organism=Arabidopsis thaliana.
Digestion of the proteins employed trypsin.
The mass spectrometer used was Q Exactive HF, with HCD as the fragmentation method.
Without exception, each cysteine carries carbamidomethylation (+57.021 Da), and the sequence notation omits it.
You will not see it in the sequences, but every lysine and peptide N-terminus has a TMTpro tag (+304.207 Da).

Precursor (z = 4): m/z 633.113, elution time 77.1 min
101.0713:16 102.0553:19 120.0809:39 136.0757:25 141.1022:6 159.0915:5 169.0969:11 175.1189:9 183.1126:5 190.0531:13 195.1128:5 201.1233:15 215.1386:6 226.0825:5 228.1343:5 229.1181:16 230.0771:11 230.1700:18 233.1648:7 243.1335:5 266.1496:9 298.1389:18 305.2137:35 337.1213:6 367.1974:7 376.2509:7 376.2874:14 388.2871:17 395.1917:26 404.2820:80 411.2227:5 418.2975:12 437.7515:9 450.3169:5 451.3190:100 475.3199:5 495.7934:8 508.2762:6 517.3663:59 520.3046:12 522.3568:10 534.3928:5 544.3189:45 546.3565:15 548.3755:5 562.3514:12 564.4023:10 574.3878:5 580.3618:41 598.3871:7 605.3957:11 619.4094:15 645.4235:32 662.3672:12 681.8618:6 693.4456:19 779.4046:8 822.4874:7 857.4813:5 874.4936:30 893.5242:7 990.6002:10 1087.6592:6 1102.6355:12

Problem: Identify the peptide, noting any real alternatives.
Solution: VLQNDIDLLNPPAELEK (0.99)

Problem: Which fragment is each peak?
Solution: y1 at 451.3190; b1 at 404.2820; b2 at 517.3663; y7(2+) at 544.3189; y2 at 580.3618; intact tag at 305.2137; b3 at 645.4235; b5 at 874.4936; internal-PPAE at 395.1917; E immonium at 102.0553; y3 at 693.4456; internal-PAE at 298.1389; internal-DI at 229.1181; Q immonium at 101.0713; internal-DI-28 at 201.1233; a1 at 376.2874; y2-18 at 562.3514; internal-ND at 230.0771; internal-PA at 169.0969; internal-PPA at 266.1496; y6(2+) at 495.7934; y5 at 893.5242; y4 at 822.4874; internal-PA-28 at 141.1022; internal-PPAEL at 508.2762; internal-EL-28 at 215.1386; internal-PAEL at 411.2227; internal-EL at 243.1335; internal-PP at 195.1128; internal-LN at 228.1343